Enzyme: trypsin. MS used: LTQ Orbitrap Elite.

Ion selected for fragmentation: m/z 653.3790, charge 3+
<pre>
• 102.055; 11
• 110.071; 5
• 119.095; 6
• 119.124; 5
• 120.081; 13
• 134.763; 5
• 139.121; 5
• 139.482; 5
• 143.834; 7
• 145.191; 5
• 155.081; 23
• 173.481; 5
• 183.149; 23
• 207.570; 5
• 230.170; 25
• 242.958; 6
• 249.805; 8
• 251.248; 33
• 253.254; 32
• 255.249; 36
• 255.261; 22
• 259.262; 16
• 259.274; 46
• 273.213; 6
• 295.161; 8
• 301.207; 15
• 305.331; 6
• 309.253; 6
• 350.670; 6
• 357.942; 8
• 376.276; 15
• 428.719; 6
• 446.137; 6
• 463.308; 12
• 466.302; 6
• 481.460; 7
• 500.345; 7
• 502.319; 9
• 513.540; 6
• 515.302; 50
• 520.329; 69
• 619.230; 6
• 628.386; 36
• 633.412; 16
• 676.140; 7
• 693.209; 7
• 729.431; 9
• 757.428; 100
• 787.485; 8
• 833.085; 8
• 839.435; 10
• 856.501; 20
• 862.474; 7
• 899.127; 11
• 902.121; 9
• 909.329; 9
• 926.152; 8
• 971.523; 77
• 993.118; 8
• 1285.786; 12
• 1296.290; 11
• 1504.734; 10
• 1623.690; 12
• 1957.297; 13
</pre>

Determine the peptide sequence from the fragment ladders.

The precursor m/z of 653.3790 at charge 3+ translates to a neutral mass of 1957.115 Da.

y series, read from the C-terminus, starting from water plus a proton (19.018):
y1 376.276: +357.258 = K(+229.16)
y2 463.308: +87.032 = S
y3 520.329: +57.021 = G
y4 633.412: +113.083 = L/I
y6 787.485: +154.073 = possibly G + P
Step from the last y ion to MH+: 1170.64 = an unread stretch

We read the b series from the N-terminus, starting from a proton (1.007):
b1 301.207: +300.200 = A with the terminal +229.16
b3 515.302: +214.095 = possibly D + V
b4 628.386: +113.084 = L/I
b5 757.428: +129.042 = E
b6 856.501: +99.073 = V
b7 971.523: +115.022 = D

Across the two ladders, b 971.523 to the complement of y 787.485: 200.12 = possibly L/I + S, or T + V

Partial sequence: [TMT6plex]-A(214.095 Da)LEVD(200.12 Da)(154.073 Da)LGSK[TMT6plex]. L stands for leucine or isoleucine, which have the same mass.

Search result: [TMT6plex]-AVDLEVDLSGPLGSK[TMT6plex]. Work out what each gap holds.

214.095: VD, 214.095 by calculation
200.12: LS, 200.116 by calculation
154.073: GP, 154.074 by calculation
Calculated mass 1957.114 Da; observed 1957.115 Da.

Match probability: 99%
Assigned peaks:
* 102.06 = immonium E
* 155.08 = int(GP)
* 230.17 = tag ion
* 273.21 = a1
* 301.21 = b1
* 376.28 = y1
* 463.31 = y2
* 502.32 = y3-H2O
* 515.30 = b3
* 520.33 = y3
* 628.39 = b4
* 633.41 = y4
* 729.43 = a5
* 757.43 = b5
* 787.49 = y6
* 856.50 = b6
* 971.52 = b7